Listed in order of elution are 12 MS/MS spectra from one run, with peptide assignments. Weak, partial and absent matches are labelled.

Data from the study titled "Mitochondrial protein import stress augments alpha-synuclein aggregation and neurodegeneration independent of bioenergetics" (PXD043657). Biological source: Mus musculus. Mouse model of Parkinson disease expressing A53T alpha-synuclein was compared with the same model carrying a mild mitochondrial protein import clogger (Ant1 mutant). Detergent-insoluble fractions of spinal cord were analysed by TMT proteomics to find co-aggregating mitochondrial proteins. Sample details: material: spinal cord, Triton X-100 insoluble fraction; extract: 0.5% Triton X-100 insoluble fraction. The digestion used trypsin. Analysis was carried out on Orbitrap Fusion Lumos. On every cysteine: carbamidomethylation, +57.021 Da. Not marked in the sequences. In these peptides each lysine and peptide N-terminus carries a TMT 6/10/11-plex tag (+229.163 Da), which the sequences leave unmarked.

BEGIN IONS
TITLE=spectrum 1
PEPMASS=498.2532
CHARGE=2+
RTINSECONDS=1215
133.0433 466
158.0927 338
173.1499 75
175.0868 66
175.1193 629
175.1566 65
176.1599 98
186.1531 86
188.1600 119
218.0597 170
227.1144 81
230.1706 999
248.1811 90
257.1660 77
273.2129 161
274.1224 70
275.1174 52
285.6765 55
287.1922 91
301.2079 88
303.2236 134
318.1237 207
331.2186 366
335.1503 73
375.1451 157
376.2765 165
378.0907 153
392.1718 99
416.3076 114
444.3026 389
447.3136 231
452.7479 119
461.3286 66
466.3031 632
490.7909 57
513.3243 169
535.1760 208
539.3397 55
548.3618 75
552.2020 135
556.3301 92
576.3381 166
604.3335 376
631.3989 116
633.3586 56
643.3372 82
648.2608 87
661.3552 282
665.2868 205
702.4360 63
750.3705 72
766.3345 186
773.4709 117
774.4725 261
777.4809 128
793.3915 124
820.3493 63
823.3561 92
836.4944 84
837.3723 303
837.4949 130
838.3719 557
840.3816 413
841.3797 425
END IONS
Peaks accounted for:
  175.1193 y(1)
  335.1503 y(2)
  392.1718 y(3)
  287.1922 b(1)
  158.0927 y(1)-NH3
  318.1237 y(2)-NH3
  375.1451 y(3)-NH3
  133.0433 immonium C(cam)
  230.1706 whole tag
Top candidate: GSTAGGCR with an M+1 precursor
ID confidence: 35%

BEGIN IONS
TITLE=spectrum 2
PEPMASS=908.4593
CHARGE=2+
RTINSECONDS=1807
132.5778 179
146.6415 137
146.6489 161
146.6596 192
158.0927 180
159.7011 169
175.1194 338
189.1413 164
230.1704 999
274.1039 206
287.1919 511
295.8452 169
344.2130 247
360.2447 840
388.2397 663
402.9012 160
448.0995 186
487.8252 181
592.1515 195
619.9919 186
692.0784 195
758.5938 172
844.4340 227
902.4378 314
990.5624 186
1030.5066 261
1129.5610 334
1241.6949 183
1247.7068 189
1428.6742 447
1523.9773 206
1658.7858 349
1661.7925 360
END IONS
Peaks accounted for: none
Top candidate: no reliable match

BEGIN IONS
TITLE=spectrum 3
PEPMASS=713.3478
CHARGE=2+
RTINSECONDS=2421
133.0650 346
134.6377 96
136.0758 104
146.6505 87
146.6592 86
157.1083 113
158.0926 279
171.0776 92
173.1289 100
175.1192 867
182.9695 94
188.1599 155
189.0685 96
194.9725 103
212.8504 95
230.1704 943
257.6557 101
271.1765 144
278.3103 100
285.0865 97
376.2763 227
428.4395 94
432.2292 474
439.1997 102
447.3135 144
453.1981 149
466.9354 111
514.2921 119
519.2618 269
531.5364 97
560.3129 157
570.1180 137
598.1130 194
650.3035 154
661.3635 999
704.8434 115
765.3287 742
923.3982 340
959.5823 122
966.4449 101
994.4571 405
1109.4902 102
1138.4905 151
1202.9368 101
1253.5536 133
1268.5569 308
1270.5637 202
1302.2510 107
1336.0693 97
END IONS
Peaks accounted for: none
Top candidate: no peptide assigned

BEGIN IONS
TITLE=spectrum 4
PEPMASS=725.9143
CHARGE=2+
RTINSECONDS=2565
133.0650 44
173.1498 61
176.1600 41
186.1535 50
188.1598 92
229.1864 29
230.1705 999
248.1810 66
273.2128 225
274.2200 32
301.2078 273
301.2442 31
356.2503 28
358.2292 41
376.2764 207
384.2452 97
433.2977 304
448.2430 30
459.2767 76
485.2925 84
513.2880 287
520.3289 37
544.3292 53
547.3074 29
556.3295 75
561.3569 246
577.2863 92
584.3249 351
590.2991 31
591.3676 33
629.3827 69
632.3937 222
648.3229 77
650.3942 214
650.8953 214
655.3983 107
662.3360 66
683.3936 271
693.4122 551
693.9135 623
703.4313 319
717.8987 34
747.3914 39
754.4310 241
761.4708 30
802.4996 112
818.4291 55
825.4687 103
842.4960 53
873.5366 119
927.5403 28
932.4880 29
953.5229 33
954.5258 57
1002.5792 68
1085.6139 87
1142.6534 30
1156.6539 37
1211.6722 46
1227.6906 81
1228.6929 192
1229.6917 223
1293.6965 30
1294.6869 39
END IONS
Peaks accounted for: none
Top candidate: unidentified

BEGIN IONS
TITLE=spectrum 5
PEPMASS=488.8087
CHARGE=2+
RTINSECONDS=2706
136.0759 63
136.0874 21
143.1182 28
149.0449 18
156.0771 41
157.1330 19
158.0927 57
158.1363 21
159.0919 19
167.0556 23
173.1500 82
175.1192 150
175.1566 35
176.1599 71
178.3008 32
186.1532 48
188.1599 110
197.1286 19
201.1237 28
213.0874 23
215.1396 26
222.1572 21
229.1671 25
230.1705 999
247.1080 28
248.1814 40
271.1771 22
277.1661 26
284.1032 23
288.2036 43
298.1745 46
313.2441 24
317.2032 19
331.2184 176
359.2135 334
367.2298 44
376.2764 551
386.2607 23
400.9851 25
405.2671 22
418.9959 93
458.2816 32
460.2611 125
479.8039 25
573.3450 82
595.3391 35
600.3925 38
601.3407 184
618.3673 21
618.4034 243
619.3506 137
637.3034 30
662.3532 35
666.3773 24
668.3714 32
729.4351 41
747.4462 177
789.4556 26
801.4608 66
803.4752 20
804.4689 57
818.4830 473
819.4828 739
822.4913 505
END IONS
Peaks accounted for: none
Top candidate: no peptide assigned

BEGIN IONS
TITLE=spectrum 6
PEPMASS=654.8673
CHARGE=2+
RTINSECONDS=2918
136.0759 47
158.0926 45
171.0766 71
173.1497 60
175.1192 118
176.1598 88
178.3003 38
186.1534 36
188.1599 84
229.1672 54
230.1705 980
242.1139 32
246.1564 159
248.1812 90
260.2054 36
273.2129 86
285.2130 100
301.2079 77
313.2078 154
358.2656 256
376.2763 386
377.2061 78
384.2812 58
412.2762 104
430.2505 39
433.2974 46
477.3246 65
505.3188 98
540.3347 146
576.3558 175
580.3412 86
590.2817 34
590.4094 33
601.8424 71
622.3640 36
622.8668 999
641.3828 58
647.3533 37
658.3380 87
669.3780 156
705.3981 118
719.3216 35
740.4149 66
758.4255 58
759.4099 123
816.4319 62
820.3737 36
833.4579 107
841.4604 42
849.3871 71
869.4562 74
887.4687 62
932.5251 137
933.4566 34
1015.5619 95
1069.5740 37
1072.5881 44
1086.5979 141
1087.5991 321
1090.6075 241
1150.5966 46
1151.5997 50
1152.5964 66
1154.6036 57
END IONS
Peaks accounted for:
  376.2763 y(1)
  505.3188 y(2)
  576.3558 y(3)
  705.3981 y(4)
  833.4579 y(5)
  932.5251 y(6)
  377.2061 b(1)
  933.4566 b(6)
  358.2656 y(1)-H2O
  816.4319 y(5)-NH3
  412.2762 b(2)-CH4SO
  540.3347 b(3)-CH4SO
  669.3780 b(4)-CH4SO
  740.4149 b(5)-CH4SO
  869.4562 b(6)-CH4SO
  622.8668 p-CH4SO++
  230.1705 whole tag
Top candidate: M(ox)VQEAEK
ID confidence: 90%
Calculated mass: 1307.7161 Da

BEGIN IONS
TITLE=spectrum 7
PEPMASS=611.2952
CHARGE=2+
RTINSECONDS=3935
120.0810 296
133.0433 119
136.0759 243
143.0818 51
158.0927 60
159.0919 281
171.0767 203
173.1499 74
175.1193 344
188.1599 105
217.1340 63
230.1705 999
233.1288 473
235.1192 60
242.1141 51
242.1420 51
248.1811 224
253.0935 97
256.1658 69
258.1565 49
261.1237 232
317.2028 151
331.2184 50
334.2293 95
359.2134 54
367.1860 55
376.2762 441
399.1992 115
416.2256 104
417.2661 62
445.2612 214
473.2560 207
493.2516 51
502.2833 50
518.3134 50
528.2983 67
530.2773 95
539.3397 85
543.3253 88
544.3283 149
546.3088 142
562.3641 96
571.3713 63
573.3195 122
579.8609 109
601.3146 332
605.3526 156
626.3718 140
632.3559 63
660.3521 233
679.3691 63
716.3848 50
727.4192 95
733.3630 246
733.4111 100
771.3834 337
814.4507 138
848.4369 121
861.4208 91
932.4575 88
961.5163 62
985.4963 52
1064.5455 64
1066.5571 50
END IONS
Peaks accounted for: none
Top candidate: none found

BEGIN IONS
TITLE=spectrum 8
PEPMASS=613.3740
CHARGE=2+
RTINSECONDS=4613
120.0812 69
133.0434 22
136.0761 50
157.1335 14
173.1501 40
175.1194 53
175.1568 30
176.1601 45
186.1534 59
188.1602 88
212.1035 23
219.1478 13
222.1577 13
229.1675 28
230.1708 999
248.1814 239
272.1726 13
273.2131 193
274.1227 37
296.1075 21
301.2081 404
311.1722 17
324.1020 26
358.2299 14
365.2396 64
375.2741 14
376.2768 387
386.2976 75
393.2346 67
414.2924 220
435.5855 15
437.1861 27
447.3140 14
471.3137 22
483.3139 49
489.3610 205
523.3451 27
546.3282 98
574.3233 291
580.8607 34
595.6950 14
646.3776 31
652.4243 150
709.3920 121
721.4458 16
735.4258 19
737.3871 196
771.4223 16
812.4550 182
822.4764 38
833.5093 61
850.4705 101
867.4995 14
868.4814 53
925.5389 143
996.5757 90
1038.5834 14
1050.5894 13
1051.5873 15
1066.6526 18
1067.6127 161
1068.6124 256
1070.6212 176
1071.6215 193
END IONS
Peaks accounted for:
  376.2768 y(1)
  447.3140 y(2)
  812.4550 y(5)
  925.5389 y(6)
  301.2081 b(1)
  414.2924 b(2)
  850.4705 b(6)
  273.2131 a(1)
  386.2976 a(2)
  822.4764 a(6)
  437.1861 internal FAM(ox)A
  120.0812 immonium F
  230.1708 whole tag
Top candidate: ALFAM(ox)AK
ID confidence: 40%

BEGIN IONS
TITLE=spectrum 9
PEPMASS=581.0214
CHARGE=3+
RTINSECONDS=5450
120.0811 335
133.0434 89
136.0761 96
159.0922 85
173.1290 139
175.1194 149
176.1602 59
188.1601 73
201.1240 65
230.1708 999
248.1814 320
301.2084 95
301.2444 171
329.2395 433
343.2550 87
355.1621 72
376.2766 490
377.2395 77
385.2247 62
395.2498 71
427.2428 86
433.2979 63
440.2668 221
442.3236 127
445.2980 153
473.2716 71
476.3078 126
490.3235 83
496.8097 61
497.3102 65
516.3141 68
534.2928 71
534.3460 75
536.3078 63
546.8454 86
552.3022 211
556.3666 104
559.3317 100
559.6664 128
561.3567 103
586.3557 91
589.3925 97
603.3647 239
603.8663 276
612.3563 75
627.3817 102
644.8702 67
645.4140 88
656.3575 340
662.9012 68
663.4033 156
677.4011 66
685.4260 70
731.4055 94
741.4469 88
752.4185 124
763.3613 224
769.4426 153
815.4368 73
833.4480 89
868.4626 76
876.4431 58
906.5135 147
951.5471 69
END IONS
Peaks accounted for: none
Top candidate: unidentified

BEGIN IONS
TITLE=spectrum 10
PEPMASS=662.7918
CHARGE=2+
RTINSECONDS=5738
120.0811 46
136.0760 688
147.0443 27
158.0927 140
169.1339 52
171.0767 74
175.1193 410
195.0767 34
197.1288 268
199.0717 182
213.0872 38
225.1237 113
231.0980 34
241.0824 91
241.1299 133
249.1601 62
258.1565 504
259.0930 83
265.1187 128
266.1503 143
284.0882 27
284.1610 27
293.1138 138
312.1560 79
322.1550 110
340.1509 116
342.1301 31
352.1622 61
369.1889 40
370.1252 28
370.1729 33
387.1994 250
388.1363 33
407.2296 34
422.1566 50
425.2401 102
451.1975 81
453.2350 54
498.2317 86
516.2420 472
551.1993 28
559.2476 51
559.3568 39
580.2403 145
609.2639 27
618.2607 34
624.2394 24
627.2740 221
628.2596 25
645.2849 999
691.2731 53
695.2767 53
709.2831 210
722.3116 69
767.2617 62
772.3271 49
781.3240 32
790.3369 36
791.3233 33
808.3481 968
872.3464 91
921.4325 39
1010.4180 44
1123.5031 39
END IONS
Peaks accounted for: none
Top candidate: unidentified

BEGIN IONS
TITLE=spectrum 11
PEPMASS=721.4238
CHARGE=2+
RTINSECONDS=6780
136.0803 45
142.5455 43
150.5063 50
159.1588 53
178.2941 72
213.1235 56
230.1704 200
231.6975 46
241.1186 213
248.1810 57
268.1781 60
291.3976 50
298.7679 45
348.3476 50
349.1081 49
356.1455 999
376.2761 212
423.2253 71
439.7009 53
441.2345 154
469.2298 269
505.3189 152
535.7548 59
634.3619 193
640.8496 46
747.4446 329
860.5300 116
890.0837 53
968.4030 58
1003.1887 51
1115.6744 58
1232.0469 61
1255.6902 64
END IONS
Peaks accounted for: none
Top candidate: no peptide assigned

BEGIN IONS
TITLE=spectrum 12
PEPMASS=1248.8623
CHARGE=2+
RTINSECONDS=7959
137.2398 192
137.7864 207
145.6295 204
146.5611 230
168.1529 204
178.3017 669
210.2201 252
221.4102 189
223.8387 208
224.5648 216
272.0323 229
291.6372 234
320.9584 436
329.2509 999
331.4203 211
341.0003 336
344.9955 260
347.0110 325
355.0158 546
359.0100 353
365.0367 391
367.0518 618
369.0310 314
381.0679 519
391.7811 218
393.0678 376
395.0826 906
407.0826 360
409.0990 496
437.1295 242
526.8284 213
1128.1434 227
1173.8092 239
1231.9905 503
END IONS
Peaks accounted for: none
Top candidate: unidentified